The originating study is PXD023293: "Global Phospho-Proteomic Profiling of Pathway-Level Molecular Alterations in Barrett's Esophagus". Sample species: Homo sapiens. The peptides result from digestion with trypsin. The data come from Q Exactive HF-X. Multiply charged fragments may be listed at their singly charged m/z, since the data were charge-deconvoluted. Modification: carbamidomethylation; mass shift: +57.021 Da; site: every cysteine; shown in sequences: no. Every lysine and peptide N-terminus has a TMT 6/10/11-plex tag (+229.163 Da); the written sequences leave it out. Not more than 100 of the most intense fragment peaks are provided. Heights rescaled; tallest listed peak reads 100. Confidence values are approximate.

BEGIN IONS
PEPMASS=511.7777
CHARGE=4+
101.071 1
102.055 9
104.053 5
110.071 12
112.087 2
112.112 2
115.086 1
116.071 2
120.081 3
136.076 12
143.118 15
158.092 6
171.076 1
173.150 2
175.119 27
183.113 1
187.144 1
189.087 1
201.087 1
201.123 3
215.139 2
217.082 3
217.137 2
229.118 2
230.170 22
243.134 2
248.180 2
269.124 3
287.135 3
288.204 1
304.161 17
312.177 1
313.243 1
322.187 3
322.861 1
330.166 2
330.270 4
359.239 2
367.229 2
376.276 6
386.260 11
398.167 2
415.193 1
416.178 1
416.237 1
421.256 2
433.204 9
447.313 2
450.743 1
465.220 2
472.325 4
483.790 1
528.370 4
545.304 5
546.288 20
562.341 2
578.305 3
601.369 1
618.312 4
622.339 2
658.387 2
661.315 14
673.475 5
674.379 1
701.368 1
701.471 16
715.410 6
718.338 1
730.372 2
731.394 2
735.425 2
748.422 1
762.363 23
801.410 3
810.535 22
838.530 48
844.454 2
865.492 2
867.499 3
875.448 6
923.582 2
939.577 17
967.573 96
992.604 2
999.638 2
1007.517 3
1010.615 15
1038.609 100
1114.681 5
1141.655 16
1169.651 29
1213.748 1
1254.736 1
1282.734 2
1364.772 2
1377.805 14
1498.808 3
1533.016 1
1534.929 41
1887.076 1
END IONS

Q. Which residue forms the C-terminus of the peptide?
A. That is arginine (R).

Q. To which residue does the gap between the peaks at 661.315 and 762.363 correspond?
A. For a gap of 101.048, the match is threonine (T), with residue mass 101.048.

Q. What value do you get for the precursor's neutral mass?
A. 2043.082 Da [(m/z − 1.00728) × 4].

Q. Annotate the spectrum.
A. 175.119 = y1+ +R; 304.161 = y2+ +E; 433.204 = y3+ +E; 546.288 = y4+ +L; 661.315 = y5+ +D; 762.363 = y6+ +T; 875.448 = y7+ +I; 701.471 = b2+ +NK; 838.530 = b3+ +H; 967.573 = b4+ +E; 1038.609 = b5+ +A; 1169.651 = b6+ +M; 1282.734 = b7+ +I; 1498.808 = b9+ +TD; 158.092 = y1-NH3+; 287.135 = y2-NH3+; 415.193 = y3-H2O+; 416.178 = y3-NH3+; 673.475 = a2+; 810.535 = a3+; 939.577 = a4+; 1010.615 = a5+; 1141.655 = a6+; 1254.736 = a7+; 187.144 = IT-CO internal; 189.087 = TD-CO internal; 201.087 = EA internal; 201.123 = DL-CO internal; 215.139 = IT internal; 217.082 = TD internal; 229.118 = DL internal; 243.134 = LE internal; 330.166 = ITD internal; 102.055 = imm E; 104.053 = imm M; 110.071 = imm H; 112.087 = imm R-NH3; 230.170 = whole tag

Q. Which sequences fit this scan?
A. NKHEAMITDLEER
Match probability: 99%

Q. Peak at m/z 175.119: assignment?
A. The ion y1+ gives the peak at m/z 175.119; it corresponds to the last residue (R), charge 1+.

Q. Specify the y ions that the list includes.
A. y1, y2, y3, y4, y5, y6 and y7.

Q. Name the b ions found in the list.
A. b2, b3, b4, b5, b6, b7 and b9.